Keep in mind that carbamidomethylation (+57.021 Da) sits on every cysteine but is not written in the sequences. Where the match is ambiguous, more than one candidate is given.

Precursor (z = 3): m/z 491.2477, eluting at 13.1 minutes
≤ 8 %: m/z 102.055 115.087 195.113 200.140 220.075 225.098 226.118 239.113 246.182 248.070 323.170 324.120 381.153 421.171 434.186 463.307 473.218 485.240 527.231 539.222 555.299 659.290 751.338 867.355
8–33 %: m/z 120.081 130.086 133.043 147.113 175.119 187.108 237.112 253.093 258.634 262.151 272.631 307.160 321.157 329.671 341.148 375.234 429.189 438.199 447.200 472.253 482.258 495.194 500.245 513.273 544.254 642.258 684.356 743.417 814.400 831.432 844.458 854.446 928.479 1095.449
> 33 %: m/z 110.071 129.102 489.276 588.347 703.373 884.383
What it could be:
* CSKAPPQDVNLSR - 0.99
Mods: only the fixed ones; Formula: C60H102N20O21S; Precursor error: -2.5 ppm; Bond coverage: 10 of 12; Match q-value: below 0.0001; Protein: Coatomer subunit zeta (SMACR_05829, A0A8S8ZLV3); Residues: 168-180; Neutral mass: 1470.721 Da; Order not shown by the fragments: C1-S2, K3-A4
Peak labels:
133.043,a1
175.119,y1
195.113,PP internal
200.140,KA internal
220.075,a2
226.118,PQ internal
248.070,b2
262.151,y2
272.631,b5(2+)
321.157,b6(2+)
323.170,PPQ internal
341.148,PQD internal
375.234,y3
429.189,b4-H2O
434.186,b8-NH3(2+)
438.199,PPQD internal
447.200,b4
472.253,y4-NH3
485.240,precursor-H2O(3+)
489.276,y4
513.273,y9(2+)
527.231,b5-NH3
544.254,b5
588.347,y5
703.373,y6
814.400,y7-NH3
831.432,y7
867.355,b8-NH3
884.383,b8
928.479,y8

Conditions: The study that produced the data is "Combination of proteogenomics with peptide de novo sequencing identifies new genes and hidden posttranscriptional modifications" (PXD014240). Sample: Sordaria macrospora. Sample conditions: strain: R19027 (wild type); genotype: wild type; genome: PRJNA391581; material: mycelium; time: 7 days; medium: BMM liquid medium; method: trypsin digestion, pH 8. The digesting enzyme was trypsin.